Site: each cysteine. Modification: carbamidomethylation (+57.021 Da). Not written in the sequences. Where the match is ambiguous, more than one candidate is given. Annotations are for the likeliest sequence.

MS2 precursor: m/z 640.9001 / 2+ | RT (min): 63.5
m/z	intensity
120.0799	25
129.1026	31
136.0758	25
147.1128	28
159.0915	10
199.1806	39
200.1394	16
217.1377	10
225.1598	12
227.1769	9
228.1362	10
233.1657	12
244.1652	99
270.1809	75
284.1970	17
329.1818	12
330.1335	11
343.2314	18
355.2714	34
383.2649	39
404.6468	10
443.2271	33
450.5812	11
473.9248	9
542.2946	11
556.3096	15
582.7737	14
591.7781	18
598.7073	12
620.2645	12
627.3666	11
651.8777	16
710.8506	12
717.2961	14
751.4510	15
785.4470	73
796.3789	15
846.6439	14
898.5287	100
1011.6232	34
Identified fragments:
m/z 147.1128: y1 +K
m/z 244.1652: y2 +P
m/z 343.2314: y3 +V
m/z 785.4470: y7
m/z 898.5287: y8 +I
m/z 1011.6232: y9 +L
m/z 270.1809: b3 +VGI
m/z 383.2649: b4 +L
m/z 129.1026: a2
m/z 355.2714: a4
m/z 199.1806: int(IL-28)
m/z 200.1394: int(IN-28)
m/z 227.1769: int(IL)
m/z 228.1362: int(IN)
m/z 284.1970: int(GIL)
m/z 329.1818: int(INT)
m/z 443.2271: int(INTN)
Interpretation: VGILINTNIVPK
How sure: 99%
Modifications: none | Elemental formula: C59H105N15O16 | Precursor mass error: -0.6 ppm | Backbone bonds with an ion: 6 of 11 | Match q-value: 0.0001 | Protein match: Aminomethyltransferase, mitochondrial, putative (PF3D7_1365500, Q8I6T0) | Position in protein: 322-333 | Observed mass: 1279.786 Da

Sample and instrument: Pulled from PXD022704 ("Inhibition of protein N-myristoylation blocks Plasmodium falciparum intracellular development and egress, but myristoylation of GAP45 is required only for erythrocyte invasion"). The sample was sourced from Plasmodium falciparum 3D7. Sample details: strain: 3D7; material: schizont-stage parasites (saponin-lysed infected erythrocytes); treatment: vehicle (DMSO); time: 11 hours labelling, 34 to 45 hours post-invasion; medium: RPMI 1640 with Albumax II; extract: YnMyr-labelled proteins, neutravidin enriched. The sample was digested using trypsin. Source instrument: Q Exactive.